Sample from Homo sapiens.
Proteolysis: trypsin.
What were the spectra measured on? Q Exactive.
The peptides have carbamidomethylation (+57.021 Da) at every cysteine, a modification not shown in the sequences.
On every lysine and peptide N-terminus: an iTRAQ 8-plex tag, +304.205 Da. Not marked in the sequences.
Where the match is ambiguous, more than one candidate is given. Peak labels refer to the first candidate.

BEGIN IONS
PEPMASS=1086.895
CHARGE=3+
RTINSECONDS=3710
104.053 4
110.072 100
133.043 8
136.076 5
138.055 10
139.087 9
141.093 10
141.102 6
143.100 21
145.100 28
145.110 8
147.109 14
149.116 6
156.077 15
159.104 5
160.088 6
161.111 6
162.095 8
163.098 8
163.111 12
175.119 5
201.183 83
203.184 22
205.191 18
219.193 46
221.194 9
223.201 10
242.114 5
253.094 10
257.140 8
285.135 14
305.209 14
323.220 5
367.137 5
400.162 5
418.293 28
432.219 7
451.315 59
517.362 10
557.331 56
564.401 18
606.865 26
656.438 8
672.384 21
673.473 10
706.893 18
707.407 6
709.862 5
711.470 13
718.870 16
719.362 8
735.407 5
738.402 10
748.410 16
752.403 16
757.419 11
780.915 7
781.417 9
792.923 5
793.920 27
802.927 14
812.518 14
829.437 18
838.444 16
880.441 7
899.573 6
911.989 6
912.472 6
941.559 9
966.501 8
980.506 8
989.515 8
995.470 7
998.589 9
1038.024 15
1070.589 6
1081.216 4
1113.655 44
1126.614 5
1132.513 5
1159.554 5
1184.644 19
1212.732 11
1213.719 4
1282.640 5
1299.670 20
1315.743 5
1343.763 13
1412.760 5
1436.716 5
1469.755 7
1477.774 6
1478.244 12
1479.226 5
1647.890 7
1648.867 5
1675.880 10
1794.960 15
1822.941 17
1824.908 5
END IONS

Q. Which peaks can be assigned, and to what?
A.
451.32	y1 +K
564.40	y2 +L
711.47	y3 +F
812.52	y4 +T
941.56	y5 +E
1070.59	y6 +E
1184.64	y7 +N
1299.67	y8 +D
1436.72	y9 +H
718.87	y9++
418.29	b1 +L
517.36	b2 +V
673.47	b3 +R
899.57	b5 +PE
1113.66	b7 +VD
557.33	b7++
1212.73	b8 +V
606.87	b8++
1343.76	b9 +M
672.38	b9++
752.40	b10++ +C
802.93	b11++ +T
1675.88	b12 +A
838.44	b12++
1822.94	b13 +F
911.99	b13++
980.51	b14++ +H
1038.02	b15++ +D
1159.55	b17++ +NE
1282.64	y8-NH3
709.86	y9-H2O++
656.44	b3-NH3
793.92	b11-H2O++
829.44	b12-H2O++
1647.89	a12
1794.96	a13
1081.22	precursor-NH3+++
253.09	int. HD
257.14	int. FH-CO
285.14	int. FH
367.14	int. HDN
400.16	int. FHD
104.05	imm(M)
110.07	imm(H)
133.04	imm(C(cam))
305.21	intact tag

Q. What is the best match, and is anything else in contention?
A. LVRPEVDVMCTAFHDNEETFLK
Confidence: very strong, 99%
Other candidates: none in contention